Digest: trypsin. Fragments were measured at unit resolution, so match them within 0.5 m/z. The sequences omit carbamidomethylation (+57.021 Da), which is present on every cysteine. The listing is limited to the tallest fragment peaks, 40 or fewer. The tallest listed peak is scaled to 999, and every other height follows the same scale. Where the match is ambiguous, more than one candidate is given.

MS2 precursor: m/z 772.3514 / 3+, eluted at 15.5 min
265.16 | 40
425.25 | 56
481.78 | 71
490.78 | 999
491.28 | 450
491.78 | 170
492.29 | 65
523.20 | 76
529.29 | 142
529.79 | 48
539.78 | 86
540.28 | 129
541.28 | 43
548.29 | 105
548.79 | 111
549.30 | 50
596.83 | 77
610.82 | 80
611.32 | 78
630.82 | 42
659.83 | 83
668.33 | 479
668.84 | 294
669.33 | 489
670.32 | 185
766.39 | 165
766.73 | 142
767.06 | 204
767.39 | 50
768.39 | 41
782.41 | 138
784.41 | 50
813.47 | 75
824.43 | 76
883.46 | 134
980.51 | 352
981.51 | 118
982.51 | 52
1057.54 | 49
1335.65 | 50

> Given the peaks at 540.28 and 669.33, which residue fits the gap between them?
Observed 129.05, residue mass 129.04, matched to glutamate (E).

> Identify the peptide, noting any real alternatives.
* LTQSHFVDEYDPTIEDSYR (almost certain)

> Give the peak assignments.
425.25: y3
490.78: y8(2+)
523.20: y4-NH3
529.29: b9(2+)
540.28: y4
541.28: y4 M+1
548.29: y9(2+)
610.82: b10(2+)
668.33: b11(2+)
669.33: y5
670.32: y5 M+1
766.39: precursor-H2O(3+)
782.41: y6
813.47: b7
883.46: y7
980.51: y8
981.51: y8 M+1
1057.54: b9
1335.65: b11

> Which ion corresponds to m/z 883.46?
The peak at m/z 883.46 is the ion y7, which here means the last 7 residues (TIEDSYR), charge 1+.

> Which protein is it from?
Ras-like protein 2 (RAS2, P01120), residues 30 to 48.